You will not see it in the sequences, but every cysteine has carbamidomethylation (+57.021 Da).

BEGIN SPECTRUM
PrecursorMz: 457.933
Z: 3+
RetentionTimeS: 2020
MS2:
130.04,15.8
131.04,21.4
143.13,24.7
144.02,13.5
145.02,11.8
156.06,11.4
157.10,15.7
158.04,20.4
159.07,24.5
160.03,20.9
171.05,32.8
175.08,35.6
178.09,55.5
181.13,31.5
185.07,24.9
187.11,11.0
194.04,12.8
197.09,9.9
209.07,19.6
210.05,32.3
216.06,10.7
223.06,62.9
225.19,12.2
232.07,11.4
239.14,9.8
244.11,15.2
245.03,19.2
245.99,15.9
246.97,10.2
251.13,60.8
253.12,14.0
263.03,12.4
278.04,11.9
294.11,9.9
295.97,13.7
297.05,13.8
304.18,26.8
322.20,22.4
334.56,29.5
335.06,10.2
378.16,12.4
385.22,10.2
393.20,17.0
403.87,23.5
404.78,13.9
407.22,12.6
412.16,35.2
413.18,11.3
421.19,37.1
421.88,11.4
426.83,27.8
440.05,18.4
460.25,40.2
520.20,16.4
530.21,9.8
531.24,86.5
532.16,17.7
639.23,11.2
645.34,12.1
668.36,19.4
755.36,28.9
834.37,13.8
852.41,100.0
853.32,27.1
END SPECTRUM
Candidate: HLAVVPSHAVVSR [99%]
PTMs: none; Calculated mass: 1370.7783 Da; Matched intensity: 53%; Precursor neutral mass: 1370.777 Da; Cleavage: one end was not made by the enzyme; Order taken from the database: H1-L2, V11-S12
Peak identities: 175.08 (y1), 181.13 (y3++), 460.25 (y4), 531.24 (y5), 668.36 (y6), 334.56 (y6++), 755.36 (y7), 378.16 (y7++), 852.41 (y8), 426.83 (y8++), 251.13 (b2), 322.20 (b3), 520.20 (b5), 157.10 (y1-H2O), 158.04 (y1-NH3), 244.11 (y2-H2O), 223.06 (a2), 294.11 (a3), 393.20 (a4), 412.16 (y12+++ or b8-H2O++), 421.19 (b4 or b8++), 532.16 (y5 13C), 853.32 (y8 13C)

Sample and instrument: Digestion of the proteins employed trypsin. MS/MS fragmentation: HCD. Expect fragment mass errors of up to 0.5 m/z.